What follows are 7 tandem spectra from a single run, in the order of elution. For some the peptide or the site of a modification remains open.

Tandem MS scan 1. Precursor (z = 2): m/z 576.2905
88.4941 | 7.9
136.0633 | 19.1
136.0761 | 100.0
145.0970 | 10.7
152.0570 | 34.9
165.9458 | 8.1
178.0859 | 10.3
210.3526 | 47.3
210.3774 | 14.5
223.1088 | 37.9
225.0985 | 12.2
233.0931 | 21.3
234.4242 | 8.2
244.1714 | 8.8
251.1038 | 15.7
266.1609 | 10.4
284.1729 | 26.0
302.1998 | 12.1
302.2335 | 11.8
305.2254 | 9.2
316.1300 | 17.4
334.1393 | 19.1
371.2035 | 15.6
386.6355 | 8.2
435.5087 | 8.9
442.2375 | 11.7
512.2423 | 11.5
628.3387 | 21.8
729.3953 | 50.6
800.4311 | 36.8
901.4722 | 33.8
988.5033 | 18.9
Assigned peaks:
- 284.17: y2
- 371.20: y3
- 628.34: y6
- 729.40: y7
- 800.43: y8
- 901.47: y9
- 988.50: y10
- 251.10: b2
- 266.16: y2-H2O
- 442.24: y9-H2O++
- 233.09: b2-H2O
- 334.14: b3-H2O
- 223.11: a2
- 225.10: internal-SH
- 136.08: imm. Y
Candidate peptides: {"YSTATGTVSHK": "99%"}
PTMs: none
Molecular formula: C49H78N14O18
Monoisotopic mass: 1150.5619 Da
Stretches of unproven order: G6-V8, H10-K11

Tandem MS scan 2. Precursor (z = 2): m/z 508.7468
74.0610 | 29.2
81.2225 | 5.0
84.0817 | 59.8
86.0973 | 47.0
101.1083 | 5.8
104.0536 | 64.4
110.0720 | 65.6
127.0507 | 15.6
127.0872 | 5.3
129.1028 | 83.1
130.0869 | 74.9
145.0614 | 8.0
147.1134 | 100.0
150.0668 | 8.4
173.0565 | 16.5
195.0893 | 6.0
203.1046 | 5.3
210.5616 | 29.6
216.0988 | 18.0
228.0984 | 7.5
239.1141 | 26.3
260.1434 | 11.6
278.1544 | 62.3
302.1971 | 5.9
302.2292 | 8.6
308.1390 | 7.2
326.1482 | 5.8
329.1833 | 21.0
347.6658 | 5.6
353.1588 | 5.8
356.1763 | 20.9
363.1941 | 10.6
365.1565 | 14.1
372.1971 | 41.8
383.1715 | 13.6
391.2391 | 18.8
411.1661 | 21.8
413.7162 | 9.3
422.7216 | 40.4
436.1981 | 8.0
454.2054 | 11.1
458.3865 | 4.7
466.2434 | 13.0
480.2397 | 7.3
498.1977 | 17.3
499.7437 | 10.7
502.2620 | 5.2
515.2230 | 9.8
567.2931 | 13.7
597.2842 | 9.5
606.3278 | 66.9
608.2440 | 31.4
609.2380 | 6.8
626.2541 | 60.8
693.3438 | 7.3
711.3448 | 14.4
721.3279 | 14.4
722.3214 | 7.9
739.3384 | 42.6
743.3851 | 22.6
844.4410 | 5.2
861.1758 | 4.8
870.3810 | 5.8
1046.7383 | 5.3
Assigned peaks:
- 147.11: y1
- 278.15: y2
- 391.24: y3
- 606.33: y5
- 743.39: y6
- 372.20: y6++
- 844.44: y7
- 422.72: y7++
- 480.24: y8++
- 173.06: b2
- 411.17: b4
- 498.20: b5
- 626.25: b6
- 739.34: b7
- 870.38: b8
- 129.10: y1-H2O
- 130.09: y1-NH3
- 260.14: y2-H2O
- 363.19: y6-H2O++
- 413.72: y7-H2O++
- 608.24: b6-H2O
- 609.24: b6-NH3
- 721.33: b7-H2O
- 722.32: b7-NH3
- 145.06: a2
- 383.17: a4
- 711.34: a7
- 499.74: precursor-H2O++
- 216.10: internal-SQ
- 239.11: internal-TH
- 308.14: internal-THS-H2O
- 326.15: internal-THS
- 329.18: internal-SQI
- 353.16: internal-HSQ
- 454.21: internal-THSQ
- 466.24: internal-HSQI
- 74.06: imm. T
- 84.08: imm. K-NH3
- 86.10: imm. L/I
- 101.11: imm. K
- 104.05: imm. M
- 110.07: imm. H
Candidate peptides: {"GDTHSQIMK": "99%"}
PTMs: none
Molecular formula: C41H69N13O15S
Monoisotopic mass: 1015.4757 Da
Stretches of unproven order: none

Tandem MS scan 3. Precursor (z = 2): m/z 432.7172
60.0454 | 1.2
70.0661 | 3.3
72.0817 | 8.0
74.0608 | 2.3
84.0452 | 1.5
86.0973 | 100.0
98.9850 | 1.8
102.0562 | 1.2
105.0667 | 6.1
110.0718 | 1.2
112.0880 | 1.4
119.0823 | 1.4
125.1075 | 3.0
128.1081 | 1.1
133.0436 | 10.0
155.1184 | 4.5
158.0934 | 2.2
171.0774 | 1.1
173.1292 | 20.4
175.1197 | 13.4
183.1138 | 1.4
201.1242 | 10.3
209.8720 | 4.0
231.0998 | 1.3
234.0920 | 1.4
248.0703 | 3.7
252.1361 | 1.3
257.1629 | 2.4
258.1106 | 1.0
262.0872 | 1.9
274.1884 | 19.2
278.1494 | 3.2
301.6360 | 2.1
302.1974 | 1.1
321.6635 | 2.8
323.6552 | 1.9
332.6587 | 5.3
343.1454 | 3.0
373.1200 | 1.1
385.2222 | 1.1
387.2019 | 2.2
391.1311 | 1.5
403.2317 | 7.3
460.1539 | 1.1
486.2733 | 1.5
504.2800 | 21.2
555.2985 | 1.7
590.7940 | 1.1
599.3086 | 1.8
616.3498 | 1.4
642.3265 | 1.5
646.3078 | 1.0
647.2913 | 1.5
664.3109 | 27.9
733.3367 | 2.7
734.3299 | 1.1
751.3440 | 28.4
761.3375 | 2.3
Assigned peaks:
- 175.12: y1
- 274.19: y2
- 403.23: y3
- 504.28: y4
- 664.31: y5
- 332.66: y5++
- 751.34: y6
- 201.12: b2
- 158.09: y1-NH3
- 257.16: y2-NH3
- 385.22: y3-H2O
- 486.27: y4-H2O
- 323.66: y5-H2O++
- 733.34: y6-H2O
- 183.11: b2-H2O
- 343.15: b3-H2O
- 173.13: a2
- 231.10: internal-TE
- 234.09: internal-C[+57.0215]T-CO
- 248.07: internal-SC[+57.0215]
- 262.09: internal-C[+57.0215]T
- 373.12: internal-C[+57.0215]TE-H2O
- 391.13: internal-C[+57.0215]TE
- 60.05: imm. S
- 72.08: imm. V
- 74.06: imm. T
- 84.05: imm. E-H2O
- 86.10: imm. L/I
- 102.06: imm. E
- 112.09: imm. R-NH3
- 133.04: imm. C(cam)
Candidate peptides: {"LSC[+57.0215]TEVR": "50%", "ISC[+57.0215]TEVR": "50%"}
These differ only by I and L, which have the same mass.

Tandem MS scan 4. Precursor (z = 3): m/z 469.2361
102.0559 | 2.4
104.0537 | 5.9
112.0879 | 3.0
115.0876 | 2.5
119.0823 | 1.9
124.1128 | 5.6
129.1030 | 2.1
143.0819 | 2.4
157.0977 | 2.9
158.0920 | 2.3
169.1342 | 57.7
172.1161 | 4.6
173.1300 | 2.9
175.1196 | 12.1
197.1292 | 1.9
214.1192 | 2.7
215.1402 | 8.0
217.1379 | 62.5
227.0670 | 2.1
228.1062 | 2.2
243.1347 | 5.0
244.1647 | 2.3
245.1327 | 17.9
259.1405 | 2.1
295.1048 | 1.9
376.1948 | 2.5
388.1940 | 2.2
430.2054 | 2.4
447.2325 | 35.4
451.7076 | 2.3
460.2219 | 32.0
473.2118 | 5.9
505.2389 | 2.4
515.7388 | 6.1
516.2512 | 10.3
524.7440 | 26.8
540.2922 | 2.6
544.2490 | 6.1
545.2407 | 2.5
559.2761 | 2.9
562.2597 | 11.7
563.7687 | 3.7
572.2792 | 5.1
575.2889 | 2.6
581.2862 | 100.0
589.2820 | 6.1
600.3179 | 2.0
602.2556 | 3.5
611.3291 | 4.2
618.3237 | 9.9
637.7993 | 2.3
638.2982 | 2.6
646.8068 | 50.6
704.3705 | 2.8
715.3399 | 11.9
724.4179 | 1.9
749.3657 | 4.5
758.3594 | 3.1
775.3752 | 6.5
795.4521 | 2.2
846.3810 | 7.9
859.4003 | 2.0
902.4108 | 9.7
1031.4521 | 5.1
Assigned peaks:
- 175.12: y1
- 447.23: y4
- 562.26: y5
- 388.19: y7++
- 460.22: y9++
- 524.74: y10++
- 581.29: y11++
- 646.81: y12++
- 245.13: b2
- 158.09: y1-NH3
- 259.14: y2-NH3
- 430.21: y4-NH3
- 544.25: y5-H2O
- 758.36: y7-NH3
- 902.41: y9-NH3
- 451.71: y9-NH3++
- 1031.45: y10-NH3
- 515.74: y10-H2O++
- 572.28: y11-H2O++
- 637.80: y12-H2O++
- 638.30: y12-NH3++
- 217.14: a2
- 215.14: internal-LE-CO
- 243.13: internal-LE
- 102.06: imm. E
- 104.05: imm. M
- 112.09: imm. R-NH3
Candidate peptides: {"IMLEGSGRDGNTR": "99%"}
PTMs: none
Molecular formula: C55H96N20O21S
Monoisotopic mass: 1404.6780 Da
Stretches of unproven order: G5-S6, G7-R8, G10-T12

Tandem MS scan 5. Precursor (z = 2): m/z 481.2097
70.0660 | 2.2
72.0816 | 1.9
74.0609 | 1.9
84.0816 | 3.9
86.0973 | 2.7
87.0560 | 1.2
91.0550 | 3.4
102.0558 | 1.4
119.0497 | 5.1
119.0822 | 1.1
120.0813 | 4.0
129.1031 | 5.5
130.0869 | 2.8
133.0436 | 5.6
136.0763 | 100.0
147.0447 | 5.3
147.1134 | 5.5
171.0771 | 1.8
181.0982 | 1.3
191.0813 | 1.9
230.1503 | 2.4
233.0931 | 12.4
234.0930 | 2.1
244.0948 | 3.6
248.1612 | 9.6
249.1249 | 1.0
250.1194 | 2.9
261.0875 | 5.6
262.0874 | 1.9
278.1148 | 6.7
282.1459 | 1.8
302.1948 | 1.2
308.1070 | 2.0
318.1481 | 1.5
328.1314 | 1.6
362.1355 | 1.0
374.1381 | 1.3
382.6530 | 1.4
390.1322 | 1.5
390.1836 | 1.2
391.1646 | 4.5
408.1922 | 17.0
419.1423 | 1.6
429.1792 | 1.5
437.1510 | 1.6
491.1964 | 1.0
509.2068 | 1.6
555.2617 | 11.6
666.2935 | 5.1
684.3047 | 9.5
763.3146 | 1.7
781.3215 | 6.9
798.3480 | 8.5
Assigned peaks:
- 147.11: y1
- 248.16: y2
- 408.19: y3
- 555.26: y4
- 684.30: y5
- 798.35: y6
- 278.11: b2
- 129.10: y1-H2O
- 130.09: y1-NH3
- 230.15: y2-H2O
- 390.18: y3-H2O
- 391.16: y3-NH3
- 666.29: y5-H2O
- 781.32: y6-NH3
- 261.09: b2-NH3
- 390.13: b3-NH3
- 250.12: a2
- 234.09: internal-C[+57.0215]T-CO
- 244.09: internal-NE
- 262.09: internal-C[+57.0215]T
- 308.11: internal-FC[+57.0215]
- 419.14: internal-EFC[+57.0215]-H2O
- 437.15: internal-EFC[+57.0215]
- 74.06: imm. T
- 84.08: imm. K-NH3
- 87.06: imm. N
- 102.06: imm. E
- 120.08: imm. F
- 133.04: imm. C(cam)
- 136.08: imm. Y
Candidate peptides: {"YNEFC[+57.0215]TK": "99%"}
PTMs: carbamidomethylation on C5
Molecular formula: C42H60N10O14S
Monoisotopic mass: 960.4011 Da
Stretches of unproven order: none

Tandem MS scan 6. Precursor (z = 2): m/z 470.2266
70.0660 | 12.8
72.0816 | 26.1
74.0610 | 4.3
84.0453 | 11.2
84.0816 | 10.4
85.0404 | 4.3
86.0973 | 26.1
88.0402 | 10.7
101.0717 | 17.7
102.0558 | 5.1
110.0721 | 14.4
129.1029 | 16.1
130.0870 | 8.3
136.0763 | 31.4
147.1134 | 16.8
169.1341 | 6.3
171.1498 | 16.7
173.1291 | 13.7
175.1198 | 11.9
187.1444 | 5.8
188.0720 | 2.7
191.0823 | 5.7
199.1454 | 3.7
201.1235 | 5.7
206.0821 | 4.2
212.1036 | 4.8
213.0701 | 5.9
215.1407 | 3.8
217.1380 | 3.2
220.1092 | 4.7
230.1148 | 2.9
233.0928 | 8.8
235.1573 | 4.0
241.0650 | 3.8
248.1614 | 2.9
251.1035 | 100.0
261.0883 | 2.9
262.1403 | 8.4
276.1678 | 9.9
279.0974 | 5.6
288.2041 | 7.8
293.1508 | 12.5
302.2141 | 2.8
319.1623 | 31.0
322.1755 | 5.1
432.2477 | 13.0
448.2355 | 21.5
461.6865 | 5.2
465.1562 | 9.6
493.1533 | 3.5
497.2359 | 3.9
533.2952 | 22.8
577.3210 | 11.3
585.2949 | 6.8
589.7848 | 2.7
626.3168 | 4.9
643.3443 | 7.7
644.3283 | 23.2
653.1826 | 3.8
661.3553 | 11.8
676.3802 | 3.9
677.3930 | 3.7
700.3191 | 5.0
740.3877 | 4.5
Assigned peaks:
- 147.11: y1
- 262.14: y2
- 319.16: y3
- 432.25: y4
- 533.30: y5
- 661.36: y6
- 279.10: b2
- 129.10: y1-H2O
- 130.09: y1-NH3
- 643.34: y6-H2O
- 644.33: y6-NH3
- 322.18: y6-H2O++
- 261.09: b2-H2O
- 88.04: a1
- 251.10: a2
- 187.14: internal-TI-CO
- 212.10: internal-QT-H2O
- 215.14: internal-TI
- 230.11: internal-QT
- 74.06: imm. T
- 84.05: imm. Q-NH3
- 84.08: imm. K-NH3
- 86.10: imm. L/I
- 101.07: imm. Q
- 136.08: imm. Y
Candidate peptides: {"DYQTIGDK": "99%"}
PTMs: none
Molecular formula: C40H62N10O16
Monoisotopic mass: 938.4345 Da
Stretches of unproven order: D1-Y2

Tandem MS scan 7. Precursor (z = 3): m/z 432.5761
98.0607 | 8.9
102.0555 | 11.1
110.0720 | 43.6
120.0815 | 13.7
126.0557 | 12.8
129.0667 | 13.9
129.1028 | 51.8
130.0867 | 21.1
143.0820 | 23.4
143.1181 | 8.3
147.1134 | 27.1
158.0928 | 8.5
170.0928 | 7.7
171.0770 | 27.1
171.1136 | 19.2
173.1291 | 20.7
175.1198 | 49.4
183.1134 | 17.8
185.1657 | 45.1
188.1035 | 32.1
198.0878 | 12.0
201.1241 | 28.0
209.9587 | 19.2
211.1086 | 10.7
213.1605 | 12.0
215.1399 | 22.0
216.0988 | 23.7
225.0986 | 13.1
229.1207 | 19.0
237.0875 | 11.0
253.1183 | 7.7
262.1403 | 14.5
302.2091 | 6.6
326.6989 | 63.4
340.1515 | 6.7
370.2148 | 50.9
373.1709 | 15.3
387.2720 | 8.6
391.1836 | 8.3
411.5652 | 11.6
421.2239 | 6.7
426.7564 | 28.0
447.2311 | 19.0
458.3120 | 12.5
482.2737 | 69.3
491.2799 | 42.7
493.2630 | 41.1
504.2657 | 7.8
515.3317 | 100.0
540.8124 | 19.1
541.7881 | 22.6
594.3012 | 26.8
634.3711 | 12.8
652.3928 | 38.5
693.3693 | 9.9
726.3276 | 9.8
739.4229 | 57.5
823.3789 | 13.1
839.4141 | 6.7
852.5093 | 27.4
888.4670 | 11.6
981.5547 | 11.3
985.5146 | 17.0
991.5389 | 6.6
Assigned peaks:
- 175.12: y1
- 387.27: y3
- 458.31: y4
- 515.33: y5
- 652.39: y6
- 326.70: y6++
- 739.42: y7
- 370.21: y7++
- 852.51: y8
- 426.76: y8++
- 981.55: y9
- 491.28: y9++
- 540.81: y10++
- 216.10: b2
- 158.09: y1-NH3
- 482.27: y9-H2O++
- 198.09: b2-H2O
- 188.10: a2
- 129.07: internal-GA
- 173.13: internal-TV-CO
- 183.11: internal-TV-H2O
- 185.17: internal-LV-CO
- 201.12: internal-TV
- 211.11: internal-VE-H2O
- 213.16: internal-LV
- 225.10: internal-SH
- 229.12: internal-VE
- 102.06: imm. E
- 110.07: imm. H
Candidate peptides: {"NTVELSHGALVR": "99%"}
PTMs: none
Molecular formula: C55H94N18O18
Monoisotopic mass: 1294.6993 Da
Stretches of unproven order: N1-T2, L10-V11

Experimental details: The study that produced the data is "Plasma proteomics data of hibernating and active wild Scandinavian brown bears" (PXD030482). Sample species: Ursus arctos arctos. EDTA plasma denatured with deoxycholate, reduced, alkylated, 50K MWCO filtration, permeate trypsin digested, StageTip desalted; nanoLC (C18, 60 min gradient) Q Exactive HF, data-dependent top-20 HCD, positive mode. Conditions of this sample: material: blood plasma (EDTA); extract: 50K MWCO filter permeate. The protease here was trypsin. MS instrument: Q Exactive HF | fragmentation: HCD.